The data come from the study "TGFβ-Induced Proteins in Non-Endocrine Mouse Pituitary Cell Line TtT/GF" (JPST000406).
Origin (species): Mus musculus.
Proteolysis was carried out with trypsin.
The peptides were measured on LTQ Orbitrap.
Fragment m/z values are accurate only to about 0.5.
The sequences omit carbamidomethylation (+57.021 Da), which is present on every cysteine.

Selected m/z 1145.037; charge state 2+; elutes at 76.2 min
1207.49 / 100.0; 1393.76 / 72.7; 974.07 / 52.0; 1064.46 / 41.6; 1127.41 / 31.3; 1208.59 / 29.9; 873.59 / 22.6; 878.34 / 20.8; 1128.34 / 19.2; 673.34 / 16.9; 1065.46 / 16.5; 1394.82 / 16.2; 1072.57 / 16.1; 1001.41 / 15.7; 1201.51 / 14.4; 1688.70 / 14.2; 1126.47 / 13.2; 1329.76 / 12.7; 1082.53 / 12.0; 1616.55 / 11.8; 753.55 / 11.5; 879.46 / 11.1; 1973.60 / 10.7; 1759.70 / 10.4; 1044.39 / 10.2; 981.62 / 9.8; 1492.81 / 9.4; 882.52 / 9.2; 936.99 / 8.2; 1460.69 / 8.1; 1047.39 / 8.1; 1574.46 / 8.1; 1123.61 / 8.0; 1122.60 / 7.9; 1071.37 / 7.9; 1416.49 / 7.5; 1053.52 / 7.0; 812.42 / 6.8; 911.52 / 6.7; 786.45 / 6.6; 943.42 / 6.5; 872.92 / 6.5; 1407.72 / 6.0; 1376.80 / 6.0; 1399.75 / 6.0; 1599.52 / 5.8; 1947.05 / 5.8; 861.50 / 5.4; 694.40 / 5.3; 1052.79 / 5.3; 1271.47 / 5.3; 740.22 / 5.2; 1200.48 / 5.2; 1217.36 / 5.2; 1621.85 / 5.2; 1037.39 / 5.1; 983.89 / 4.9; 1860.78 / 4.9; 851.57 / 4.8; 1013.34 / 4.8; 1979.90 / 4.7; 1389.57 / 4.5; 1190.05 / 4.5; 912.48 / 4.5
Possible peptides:
- TWELANNMQEAQSIDEIYK[+6.0201]	fairly high, 90%
PTMs: a heavy SILAC label on K19
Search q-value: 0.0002
From protein: COP9 signalosome complex subunit 5 (Cops5, O35864)
Residues: 12-30
Neutral mass: 2288.059 Da
Peak identities: 673.34 is y5, 786.45 is y6 +I, 873.59 is y7 +S, 1001.41 is y8 +Q, 1072.57 is y9 +A, 1201.51 is y10 +E, 1329.76 is y11 +Q, 1460.69 is y12 +M, 1574.46 is y13 +N, 1688.70 is y14 +N, 1759.70 is y15 +A, 936.99 is y16²⁺ +L, 1217.36 is b10, 1416.49 is b12 +AQ, 1616.55 is b14 +SI, 1860.78 is b16 +DE, 1973.60 is b17 +I, 812.42 is b7-NH3, 943.42 is b8-NH3, 1071.37 is b9-NH3, 1200.48 is b10-NH3, 1271.47 is b11-NH3, 1599.52 is b14-NH3